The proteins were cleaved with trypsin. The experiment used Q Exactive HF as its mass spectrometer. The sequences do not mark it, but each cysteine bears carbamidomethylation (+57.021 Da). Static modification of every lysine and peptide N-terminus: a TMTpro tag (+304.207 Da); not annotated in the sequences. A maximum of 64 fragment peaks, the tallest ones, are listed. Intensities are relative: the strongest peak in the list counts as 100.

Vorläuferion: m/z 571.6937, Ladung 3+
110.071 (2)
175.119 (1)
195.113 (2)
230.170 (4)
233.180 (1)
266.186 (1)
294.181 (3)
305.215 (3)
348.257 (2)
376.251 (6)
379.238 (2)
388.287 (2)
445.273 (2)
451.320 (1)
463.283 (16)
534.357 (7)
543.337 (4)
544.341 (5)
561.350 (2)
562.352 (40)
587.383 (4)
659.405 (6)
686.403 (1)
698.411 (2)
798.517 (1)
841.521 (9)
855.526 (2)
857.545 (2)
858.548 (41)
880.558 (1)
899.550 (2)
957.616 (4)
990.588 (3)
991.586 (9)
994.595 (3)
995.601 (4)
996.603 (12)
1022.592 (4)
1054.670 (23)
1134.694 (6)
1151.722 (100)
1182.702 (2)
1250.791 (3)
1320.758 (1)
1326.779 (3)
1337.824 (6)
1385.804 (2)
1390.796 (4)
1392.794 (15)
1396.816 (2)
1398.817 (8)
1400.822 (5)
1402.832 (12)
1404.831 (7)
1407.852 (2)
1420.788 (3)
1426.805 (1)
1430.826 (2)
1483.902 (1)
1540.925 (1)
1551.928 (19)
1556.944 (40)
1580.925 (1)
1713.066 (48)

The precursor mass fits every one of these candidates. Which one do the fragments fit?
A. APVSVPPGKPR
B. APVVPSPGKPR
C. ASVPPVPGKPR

Answer: C
Compare the matched b and y ions: 7 for A, 5 for B and 12 for C.

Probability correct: 99%
Peak identities: y_8 = 1151.72 | prec = 1713.07 | y_5 = 858.55 | b_3 = 562.35 | y_7 = 1054.67 | b_2 = 463.28 | b_8-H2O = 991.59 | y_5-NH3 = 841.52 | a_3 = 534.36 | b_1 = 376.25 | y_10 = 1337.82 | b_4 = 659.41 | y_8-NH3 = 1134.69 | b_3-H2O = 544.34 | internal PGK = 587.38 | y_6 = 957.62 | y_9 = 1250.79 | internal VPP = 294.18 | cleaved tag = 305.22 | b_2-H2O = 445.27 | b_6 = 855.53 | internal PP = 195.11 | a_1 = 348.26 | y_1 = 175.12 | internal PPVPGK = 880.56